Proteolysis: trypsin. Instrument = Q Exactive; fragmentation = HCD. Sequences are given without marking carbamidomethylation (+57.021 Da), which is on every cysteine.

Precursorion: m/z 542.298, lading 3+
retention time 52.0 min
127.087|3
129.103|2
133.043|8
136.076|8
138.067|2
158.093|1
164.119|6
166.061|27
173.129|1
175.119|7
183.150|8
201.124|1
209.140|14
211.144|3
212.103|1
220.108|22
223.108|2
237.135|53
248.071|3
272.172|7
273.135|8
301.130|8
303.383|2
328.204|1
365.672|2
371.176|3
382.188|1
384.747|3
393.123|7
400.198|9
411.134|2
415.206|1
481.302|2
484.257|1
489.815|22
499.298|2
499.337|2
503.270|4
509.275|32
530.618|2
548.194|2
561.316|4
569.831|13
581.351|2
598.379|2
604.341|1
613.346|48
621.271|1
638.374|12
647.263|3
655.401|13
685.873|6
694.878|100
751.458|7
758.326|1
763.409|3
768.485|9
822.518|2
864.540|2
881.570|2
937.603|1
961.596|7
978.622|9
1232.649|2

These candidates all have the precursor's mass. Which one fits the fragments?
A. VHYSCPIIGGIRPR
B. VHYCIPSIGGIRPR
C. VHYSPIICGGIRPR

A
In terms of matched b and y ions, the counts are 17 for A, 12 for B and 11 for C.

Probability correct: 99%
Assigned peaks:
133.043,imm. C(cam)
136.076,imm. Y
158.093,y1-NH3
175.119,y1
183.150,int. PI-CO
209.140,a2
211.144,int. PI
237.135,b2
248.071,int. SC
272.172,y2
273.135,int. HY-CO
301.130,int. HY
328.204,y6(2+)
371.176,int. CPI
382.188,b3-H2O
384.747,y7(2+)
393.123,int. YSC-H2O
400.198,b3
411.134,int. YSC
481.302,y9-NH3(2+)
484.257,int. CPII
489.815,y9(2+)
509.275,y13(3+)
548.194,int. HYSC
561.316,y10-NH3(2+)
569.831,y10(2+)
581.351,y5-NH3
598.379,y5
604.341,y11-H2O(2+)
613.346,y11(2+)
638.374,y6-NH3
647.263,b5
655.401,y6
685.873,y12-H2O(2+)
694.878,y12(2+)
751.458,y7-NH3
763.409,y13(2+)
768.485,y7
864.540,y8-NH3
881.570,y8
961.596,y9-NH3
978.622,y9